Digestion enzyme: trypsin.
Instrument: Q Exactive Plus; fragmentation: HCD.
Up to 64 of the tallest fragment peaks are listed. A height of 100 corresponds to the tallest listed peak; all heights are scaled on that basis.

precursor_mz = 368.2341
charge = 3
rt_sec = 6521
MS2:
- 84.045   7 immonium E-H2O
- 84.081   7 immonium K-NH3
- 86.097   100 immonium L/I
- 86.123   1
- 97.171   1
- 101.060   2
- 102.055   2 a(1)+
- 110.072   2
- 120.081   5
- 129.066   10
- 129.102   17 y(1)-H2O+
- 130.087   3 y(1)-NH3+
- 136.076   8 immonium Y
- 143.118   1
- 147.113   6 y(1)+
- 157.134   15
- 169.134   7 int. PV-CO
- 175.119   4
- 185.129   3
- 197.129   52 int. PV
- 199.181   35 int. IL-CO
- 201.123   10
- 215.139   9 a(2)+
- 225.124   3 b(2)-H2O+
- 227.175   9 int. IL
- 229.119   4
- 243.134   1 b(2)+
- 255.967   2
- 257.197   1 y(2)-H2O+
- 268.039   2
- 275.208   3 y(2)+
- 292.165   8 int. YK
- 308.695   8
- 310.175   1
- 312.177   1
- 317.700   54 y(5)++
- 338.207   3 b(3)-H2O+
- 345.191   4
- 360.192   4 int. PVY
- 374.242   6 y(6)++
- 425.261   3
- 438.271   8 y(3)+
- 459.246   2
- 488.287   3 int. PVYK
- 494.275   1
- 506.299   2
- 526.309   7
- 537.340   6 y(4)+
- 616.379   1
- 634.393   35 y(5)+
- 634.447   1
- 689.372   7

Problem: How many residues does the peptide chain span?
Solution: Its length is 9 residues.

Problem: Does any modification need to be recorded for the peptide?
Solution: No reportable modification.

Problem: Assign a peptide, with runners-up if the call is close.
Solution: EILIPVYKK
Confidence in the match: 99%